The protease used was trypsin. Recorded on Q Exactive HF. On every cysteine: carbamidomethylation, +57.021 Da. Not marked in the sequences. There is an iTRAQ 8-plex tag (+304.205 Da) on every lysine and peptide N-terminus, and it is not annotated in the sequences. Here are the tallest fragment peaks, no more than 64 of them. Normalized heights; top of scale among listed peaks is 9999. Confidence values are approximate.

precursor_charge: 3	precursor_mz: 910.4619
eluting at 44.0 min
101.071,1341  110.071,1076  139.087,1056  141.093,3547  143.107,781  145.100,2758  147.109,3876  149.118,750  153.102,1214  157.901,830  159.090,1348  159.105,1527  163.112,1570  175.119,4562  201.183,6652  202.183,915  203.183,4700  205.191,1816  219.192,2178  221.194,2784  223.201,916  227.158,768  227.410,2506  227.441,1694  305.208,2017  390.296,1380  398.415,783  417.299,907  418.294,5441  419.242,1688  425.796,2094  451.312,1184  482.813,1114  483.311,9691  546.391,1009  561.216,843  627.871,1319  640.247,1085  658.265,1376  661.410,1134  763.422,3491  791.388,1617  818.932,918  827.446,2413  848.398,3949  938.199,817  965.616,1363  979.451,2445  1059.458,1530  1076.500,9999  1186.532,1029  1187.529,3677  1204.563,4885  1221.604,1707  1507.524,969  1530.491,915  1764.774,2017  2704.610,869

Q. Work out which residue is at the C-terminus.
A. R, arginine.

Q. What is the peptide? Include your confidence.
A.
  LKN[Deamidated]TSEQDQPMGGWEMIR - 99%

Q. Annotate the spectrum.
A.
y1	175.119
y3	419.242
y6	791.388
y7	848.398
y8	979.451
y9	1076.500
y10	1204.563
y15	1764.774
b1	418.294
b2^2	425.796
b3	965.616
b3^2	483.311
b8^2	763.422
b9^2	827.446
b16^2	1221.604
y9-NH3	1059.458
y10-H2O	1186.532
y10-NH3	1187.529
b9-NH3^2	818.932
a1	390.296
int PMGGWE	658.265
Imm-Q	101.071
Imm-W	159.090

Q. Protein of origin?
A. Lamin B1 (A0A8C2PHM6), residues 503 to 520 (shared; other genes: 3).

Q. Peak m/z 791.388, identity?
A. Peak m/z 791.388 -> y6: the last 6 residues (GWEMIR), charge 1+.

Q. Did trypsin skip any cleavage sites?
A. 1, located after K2.